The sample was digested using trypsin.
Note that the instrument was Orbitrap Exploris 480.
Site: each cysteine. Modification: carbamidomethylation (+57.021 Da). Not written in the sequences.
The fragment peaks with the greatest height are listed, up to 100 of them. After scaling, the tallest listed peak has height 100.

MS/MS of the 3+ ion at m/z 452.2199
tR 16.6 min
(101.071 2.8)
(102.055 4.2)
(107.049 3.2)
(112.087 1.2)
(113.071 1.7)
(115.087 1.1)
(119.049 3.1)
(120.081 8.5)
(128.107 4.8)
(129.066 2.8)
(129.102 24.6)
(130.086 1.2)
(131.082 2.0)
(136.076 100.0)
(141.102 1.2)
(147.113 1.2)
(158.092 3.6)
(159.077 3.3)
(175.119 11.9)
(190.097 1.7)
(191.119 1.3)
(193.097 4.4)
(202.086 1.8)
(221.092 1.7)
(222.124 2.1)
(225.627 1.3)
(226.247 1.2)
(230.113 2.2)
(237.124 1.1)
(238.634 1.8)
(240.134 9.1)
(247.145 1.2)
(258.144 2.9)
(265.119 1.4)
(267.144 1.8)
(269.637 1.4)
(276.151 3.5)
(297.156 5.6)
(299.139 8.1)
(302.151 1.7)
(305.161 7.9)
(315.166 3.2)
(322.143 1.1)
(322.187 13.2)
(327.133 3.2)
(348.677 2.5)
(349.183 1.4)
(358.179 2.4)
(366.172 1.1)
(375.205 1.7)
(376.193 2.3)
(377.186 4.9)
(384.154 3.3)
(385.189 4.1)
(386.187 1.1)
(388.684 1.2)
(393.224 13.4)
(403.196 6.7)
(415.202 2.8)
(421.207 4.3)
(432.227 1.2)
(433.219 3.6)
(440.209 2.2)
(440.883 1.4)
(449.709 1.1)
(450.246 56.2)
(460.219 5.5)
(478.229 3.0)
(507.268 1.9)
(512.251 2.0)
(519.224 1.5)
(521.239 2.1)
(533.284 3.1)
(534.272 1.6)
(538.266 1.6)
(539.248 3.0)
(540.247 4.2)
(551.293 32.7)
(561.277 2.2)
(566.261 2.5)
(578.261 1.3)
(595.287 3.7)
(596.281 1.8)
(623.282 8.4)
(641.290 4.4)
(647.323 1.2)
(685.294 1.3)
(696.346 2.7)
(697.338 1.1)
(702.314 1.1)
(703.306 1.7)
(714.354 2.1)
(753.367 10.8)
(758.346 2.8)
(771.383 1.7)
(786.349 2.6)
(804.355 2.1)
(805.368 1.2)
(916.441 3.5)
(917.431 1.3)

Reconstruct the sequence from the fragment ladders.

Converting the precursor at m/z 452.2199 (3+) to neutral mass gives 1353.638 Da.

Take water plus a proton (19.018) as the start and read the y series from the C-terminus:
y1 175.119: +156.101 = R
y2 322.187: +147.068 = F
y3 393.224: +71.037 = A
y4 450.246: +57.022 = G
y5 551.293: +101.047 = T
y6 714.354: +163.061 = Y
y7 771.383: +57.029 = G
From: last y ion; to: whole peptide (MH+); difference: 583.26 = a gap, left open

b series, read from the N-terminus, starting from a proton (1.007):
b2 258.144: +257.137 = perhaps E + K, or R + T (order unknown)
b3 421.207: +163.063 = Y
b5 641.290: +220.083 = perhaps G + Y (order unknown)
b6 804.355: +163.065 = Y

The complement of y 771.383 lies 163.06 from b 421.207: Y

Combined: [257.137 Da]YYGYTGAFR. These steps give only the mass of each gap.

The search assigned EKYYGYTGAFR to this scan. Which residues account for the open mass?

257.137: EK, 257.138 by calculation
Its calculated mass is 1353.635 Da, and the precursor gives 1353.638.

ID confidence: 99%
Explained peaks: [(136.076, "imm(Y)"), (450.246, "y4"), (551.293, "y5"), (393.224, "y3"), (322.187, "y2"), (175.119, "y1"), (753.367, "y7-H2O"), (240.134, "b2-H2O"), (120.081, "imm(F)"), (623.282, "b5-H2O"), (299.139, "internal-YY-CO"), (305.161, "y2-NH3"), (403.196, "b3-H2O"), (377.186, "y7-H2O++"), (641.290, "b5"), (193.097, "internal-YG-CO"), (421.207, "b3"), (102.055, "a1"), (540.247, "y9-H2O++"), (433.219, "y4-NH3"), (158.092, "y1-NH3"), (276.151, "y5++"), (384.154, "internal-YYG"), (159.077, "internal-TG"), (327.133, "internal-YY"), (533.284, "y5-H2O"), (258.144, "b2"), (101.071, "internal-GA-CO"), (129.066, "internal-GA"), (696.346, "y6-H2O"), (786.349, "b6-H2O"), (566.261, "b4-H2O"), (348.677, "y6-H2O++"), (376.193, "y3-NH3"), (230.113, "internal-TGA"), (804.355, "b6"), (714.354, "y6"), (131.082, "internal-TG-CO"), (512.251, "internal-KYYG"), (267.144, "y5-H2O++"), (221.092, "internal-YG"), (771.383, "y7"), (534.272, "y5-NH3"), (265.119, "internal-YT"), (225.627, "y4++"), (112.087, "imm(R-NH3)"), (237.124, "internal-YT-CO")]